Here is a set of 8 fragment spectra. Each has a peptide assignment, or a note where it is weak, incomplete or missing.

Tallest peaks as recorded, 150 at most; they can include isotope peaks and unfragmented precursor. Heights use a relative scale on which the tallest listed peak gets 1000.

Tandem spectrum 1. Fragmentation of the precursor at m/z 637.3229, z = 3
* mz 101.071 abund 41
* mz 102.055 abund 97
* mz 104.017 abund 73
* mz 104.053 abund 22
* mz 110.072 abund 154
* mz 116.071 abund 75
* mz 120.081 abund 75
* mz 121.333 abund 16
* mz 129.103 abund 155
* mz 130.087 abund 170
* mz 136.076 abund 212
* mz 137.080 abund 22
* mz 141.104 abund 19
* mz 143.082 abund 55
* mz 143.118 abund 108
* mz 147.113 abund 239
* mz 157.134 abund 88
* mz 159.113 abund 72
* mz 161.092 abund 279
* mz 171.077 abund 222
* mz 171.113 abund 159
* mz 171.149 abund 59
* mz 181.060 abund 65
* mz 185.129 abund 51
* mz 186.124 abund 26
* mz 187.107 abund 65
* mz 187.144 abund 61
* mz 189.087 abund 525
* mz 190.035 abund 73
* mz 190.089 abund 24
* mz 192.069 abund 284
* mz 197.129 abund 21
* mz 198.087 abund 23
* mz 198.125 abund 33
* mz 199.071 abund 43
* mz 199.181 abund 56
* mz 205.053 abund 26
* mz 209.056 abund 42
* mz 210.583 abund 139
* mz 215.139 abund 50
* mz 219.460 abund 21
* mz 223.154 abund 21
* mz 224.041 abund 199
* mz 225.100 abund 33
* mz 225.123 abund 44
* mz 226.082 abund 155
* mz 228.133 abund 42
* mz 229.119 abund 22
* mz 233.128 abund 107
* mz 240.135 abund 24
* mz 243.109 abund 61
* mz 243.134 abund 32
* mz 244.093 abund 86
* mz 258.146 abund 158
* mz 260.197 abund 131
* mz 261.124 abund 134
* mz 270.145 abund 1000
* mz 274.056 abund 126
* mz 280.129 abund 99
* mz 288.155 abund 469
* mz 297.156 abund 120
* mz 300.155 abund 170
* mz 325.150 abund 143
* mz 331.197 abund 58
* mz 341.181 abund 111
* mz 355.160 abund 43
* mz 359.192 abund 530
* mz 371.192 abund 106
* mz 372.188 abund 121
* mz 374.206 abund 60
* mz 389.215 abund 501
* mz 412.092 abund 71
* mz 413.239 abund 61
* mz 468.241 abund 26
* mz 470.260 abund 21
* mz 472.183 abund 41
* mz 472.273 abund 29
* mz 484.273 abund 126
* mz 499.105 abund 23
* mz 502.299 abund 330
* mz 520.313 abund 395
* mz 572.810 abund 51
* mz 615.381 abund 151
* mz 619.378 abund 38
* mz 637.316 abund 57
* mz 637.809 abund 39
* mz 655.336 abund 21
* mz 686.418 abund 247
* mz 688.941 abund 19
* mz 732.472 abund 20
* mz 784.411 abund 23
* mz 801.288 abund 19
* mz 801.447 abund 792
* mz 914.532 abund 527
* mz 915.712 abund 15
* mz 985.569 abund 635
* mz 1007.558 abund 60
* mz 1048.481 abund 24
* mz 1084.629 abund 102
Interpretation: ENVM[+15.9949]YIHC[+71.0371]TLVPYIK
Estimated confidence: 90%
Fragment matches: a1 102.055, imm M 104.053, imm H 110.072, y1-H2O 129.103, y1-NH3 130.087, imm Y 136.076, imm Y 13C 137.080, y1 147.113, b2-H2O 226.082, b2 244.093, y2 260.197, b3-H2O 325.150, b4-H2O 472.183, y4-H2O 502.299, y4 520.313, y9 2+ 572.810, y5 619.378, y6 732.472, y12 2+ 784.411, y8 1007.558

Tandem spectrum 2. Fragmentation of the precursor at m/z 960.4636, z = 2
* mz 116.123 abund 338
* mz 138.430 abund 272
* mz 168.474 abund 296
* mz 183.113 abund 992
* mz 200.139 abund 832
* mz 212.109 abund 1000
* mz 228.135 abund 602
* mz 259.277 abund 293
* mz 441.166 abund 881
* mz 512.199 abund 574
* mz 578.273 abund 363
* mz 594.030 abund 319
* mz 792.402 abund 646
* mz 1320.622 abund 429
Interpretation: QVDDAASDLNVTLTDSQK
Estimated confidence: 60%
Fragment matches: a2 200.139, b2 228.135, b4-NH3 441.166, b5-NH3 512.199, y5 578.273, y7 792.402

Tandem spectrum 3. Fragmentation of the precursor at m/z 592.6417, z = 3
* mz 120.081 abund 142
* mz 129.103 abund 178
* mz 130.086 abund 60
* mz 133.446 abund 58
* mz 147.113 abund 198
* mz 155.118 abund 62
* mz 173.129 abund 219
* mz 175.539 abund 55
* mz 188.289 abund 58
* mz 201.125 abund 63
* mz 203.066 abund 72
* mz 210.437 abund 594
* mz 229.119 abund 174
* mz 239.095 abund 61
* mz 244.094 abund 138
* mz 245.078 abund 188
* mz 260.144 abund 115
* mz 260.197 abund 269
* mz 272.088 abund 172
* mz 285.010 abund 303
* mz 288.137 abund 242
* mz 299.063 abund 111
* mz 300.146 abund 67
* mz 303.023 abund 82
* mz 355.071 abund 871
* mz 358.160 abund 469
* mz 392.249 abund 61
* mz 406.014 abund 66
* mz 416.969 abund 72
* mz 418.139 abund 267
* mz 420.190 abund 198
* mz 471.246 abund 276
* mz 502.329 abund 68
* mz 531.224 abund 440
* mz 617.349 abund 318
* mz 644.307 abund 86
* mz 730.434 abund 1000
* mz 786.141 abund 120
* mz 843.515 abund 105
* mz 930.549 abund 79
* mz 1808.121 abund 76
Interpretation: IC[+71.0371]DQISDSILDEILK
Estimated confidence: 90%
Fragment matches: y1-H2O 129.103, y1-NH3 130.086, y1 147.113, a2 260.144, y2 260.197, b2 288.137, int. LDE 358.160, int. C[+71.0371]DQ 418.139, int. ILDE 471.246, y4 502.329, b4 531.224, y5 617.349, b5 644.307, y6 730.434, y7 843.515, y8 930.549

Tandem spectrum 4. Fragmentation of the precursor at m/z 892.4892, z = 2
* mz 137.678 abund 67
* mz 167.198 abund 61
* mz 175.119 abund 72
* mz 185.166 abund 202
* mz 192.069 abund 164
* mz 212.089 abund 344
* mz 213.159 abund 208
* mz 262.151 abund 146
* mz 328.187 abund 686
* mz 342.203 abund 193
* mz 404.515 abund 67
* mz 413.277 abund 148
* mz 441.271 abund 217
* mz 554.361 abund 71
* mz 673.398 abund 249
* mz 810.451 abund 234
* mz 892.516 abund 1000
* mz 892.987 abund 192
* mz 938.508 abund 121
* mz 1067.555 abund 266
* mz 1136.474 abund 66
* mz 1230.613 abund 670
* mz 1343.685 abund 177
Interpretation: LVDLLYEQHGIQISR
Estimated confidence: 99%
Fragment matches: y1 175.119, a2 185.166, b2 213.159, y2 262.151, b3 328.187, int. DLL 342.203, a4 413.277, b4 441.271, b5 554.361, y6 673.398, y7 810.451, y8 938.508, y9 1067.555, y10 1230.613, y11 1343.685

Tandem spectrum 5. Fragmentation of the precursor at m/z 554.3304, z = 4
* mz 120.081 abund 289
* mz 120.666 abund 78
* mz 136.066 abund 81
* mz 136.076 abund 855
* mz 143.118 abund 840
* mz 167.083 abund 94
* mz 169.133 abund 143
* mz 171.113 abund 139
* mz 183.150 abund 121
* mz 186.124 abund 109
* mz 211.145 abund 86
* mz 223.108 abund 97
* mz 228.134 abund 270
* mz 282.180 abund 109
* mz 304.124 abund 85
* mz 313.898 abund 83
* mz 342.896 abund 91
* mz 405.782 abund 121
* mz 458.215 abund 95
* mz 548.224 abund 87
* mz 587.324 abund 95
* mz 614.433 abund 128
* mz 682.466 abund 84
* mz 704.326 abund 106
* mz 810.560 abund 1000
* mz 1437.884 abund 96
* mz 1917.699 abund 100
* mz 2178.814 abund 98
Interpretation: GIPLAYAAASYLNVPVVIVRK
Estimated confidence: 60%
Fragment matches: imm Y 136.076, a2 143.118, b2 171.113, int. IP-CO 183.150, int. IP 211.145, int. LN 228.134, int. PLA 282.180, y7 2+ 405.782, y5 614.433, y7 810.560

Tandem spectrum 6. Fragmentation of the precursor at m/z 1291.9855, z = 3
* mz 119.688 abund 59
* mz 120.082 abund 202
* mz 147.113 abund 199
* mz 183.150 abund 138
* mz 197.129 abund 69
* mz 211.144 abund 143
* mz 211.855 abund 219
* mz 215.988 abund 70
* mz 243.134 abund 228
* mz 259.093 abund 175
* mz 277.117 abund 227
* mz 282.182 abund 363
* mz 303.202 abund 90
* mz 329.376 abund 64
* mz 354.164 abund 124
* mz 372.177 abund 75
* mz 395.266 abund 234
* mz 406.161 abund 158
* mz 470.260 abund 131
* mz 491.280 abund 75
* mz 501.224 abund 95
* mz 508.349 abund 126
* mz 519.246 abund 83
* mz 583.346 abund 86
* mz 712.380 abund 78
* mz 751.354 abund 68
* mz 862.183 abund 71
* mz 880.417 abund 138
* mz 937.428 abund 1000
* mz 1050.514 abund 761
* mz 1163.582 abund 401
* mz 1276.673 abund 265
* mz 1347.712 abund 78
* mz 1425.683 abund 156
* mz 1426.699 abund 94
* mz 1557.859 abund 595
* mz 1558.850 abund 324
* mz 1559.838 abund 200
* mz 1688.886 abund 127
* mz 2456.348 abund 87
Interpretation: LVQELENNDQLELFEELEMPLALILGEMESTGVK
Estimated confidence: 90%
Fragment matches: imm F 120.082, y1 147.113, int. PL-CO 183.150, int. PL 211.144, int. EL 243.134, int. EE 259.093, int. FE 277.117, int. PLA 282.182, y3 303.202, int. ELE-H2O 354.164, int. ELE 372.177, int. PLAL 395.266, int. FEE 406.161, b4 470.260, y5 491.280, int. PLALI 508.349, int. ELFE 519.246, b5 583.346, b6 712.380, y7 751.354, y8 880.417, y9 937.428, y10 1050.514, y11 1163.582, y12 1276.673, y13 1347.712, b12 1425.683, y15 1557.859, y15 13C 1558.850, y16 1688.886

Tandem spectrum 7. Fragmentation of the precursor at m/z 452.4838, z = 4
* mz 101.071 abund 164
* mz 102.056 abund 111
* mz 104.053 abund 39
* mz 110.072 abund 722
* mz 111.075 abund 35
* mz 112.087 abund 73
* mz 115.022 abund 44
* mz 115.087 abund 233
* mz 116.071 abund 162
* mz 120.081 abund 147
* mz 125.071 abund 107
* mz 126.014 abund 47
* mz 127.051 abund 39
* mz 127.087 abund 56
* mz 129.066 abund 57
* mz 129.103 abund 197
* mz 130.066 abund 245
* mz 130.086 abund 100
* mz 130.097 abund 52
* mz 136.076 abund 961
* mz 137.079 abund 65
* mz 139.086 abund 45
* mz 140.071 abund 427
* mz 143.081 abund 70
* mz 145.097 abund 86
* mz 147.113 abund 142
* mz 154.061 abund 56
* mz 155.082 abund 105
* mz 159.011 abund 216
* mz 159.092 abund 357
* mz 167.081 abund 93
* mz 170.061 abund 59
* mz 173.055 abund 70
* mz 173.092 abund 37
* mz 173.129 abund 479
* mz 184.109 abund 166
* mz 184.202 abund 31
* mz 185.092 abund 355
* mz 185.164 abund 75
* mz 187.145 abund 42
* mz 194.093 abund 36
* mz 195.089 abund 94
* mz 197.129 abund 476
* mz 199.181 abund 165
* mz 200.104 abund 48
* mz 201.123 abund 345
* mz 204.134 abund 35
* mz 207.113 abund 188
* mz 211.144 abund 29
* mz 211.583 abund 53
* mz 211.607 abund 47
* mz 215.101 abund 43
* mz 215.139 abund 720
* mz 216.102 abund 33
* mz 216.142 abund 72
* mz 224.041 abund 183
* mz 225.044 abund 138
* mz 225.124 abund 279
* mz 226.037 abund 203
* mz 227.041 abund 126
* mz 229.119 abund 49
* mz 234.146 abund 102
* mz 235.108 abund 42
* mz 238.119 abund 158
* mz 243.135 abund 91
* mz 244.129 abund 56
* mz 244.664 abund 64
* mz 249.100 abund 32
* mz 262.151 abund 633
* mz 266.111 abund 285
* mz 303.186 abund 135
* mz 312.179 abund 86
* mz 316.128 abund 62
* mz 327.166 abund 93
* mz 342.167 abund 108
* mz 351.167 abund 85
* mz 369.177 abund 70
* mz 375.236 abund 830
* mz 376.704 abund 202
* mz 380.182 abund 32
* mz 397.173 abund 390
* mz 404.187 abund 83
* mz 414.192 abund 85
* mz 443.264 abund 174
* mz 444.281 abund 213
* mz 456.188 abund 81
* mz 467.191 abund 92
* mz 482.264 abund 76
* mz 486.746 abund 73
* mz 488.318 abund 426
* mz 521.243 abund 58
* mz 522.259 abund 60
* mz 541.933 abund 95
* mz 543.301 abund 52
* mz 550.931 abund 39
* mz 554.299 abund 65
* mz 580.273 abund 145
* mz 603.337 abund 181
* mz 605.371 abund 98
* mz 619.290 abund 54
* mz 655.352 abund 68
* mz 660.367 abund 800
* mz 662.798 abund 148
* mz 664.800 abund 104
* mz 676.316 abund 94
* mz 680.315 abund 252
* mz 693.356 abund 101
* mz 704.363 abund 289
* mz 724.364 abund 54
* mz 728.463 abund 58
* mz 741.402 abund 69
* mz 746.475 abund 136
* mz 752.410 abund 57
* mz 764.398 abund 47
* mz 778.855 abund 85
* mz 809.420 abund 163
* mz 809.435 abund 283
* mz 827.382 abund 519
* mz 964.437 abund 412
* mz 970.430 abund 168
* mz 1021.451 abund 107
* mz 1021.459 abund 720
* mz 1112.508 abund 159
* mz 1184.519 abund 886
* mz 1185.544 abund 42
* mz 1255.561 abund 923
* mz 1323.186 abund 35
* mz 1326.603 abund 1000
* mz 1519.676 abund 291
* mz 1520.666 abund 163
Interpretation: EHLEALAAYGPTELHR
Estimated confidence: 85%
Fragment matches: a1 102.056, imm H 110.072, imm H 13C 111.075, imm R-NH3 112.087, imm Y 136.076, imm Y 13C 137.079, b2-H2O 249.100, y2 312.179, y6 2+ 376.704, y8 2+ 486.746, y9 2+ 522.259, y4 554.299, b5 580.273, y5 655.352, b6 693.356, y6 752.410, b7 764.398, y7 809.420

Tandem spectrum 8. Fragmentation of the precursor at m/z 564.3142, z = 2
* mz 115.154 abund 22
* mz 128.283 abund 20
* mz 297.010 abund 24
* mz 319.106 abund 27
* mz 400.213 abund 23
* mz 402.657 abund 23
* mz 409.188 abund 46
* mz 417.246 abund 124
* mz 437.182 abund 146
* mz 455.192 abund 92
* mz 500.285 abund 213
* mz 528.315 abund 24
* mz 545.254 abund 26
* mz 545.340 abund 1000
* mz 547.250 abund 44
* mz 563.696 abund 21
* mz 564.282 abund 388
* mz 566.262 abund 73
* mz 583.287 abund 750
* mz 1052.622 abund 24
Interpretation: YYGAKELKR
Estimated confidence: 60%
Fragment matches: b4-H2O 437.182, b4 455.192, y4-NH3 528.315, y4 545.340, b5-NH3 566.262, b5 583.287

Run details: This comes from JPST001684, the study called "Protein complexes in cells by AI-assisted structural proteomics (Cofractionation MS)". Taxon: Bacillus subtilis subsp. subtilis str. 168. Digestion: trypsin. The instrument in this experiment was Q Exactive.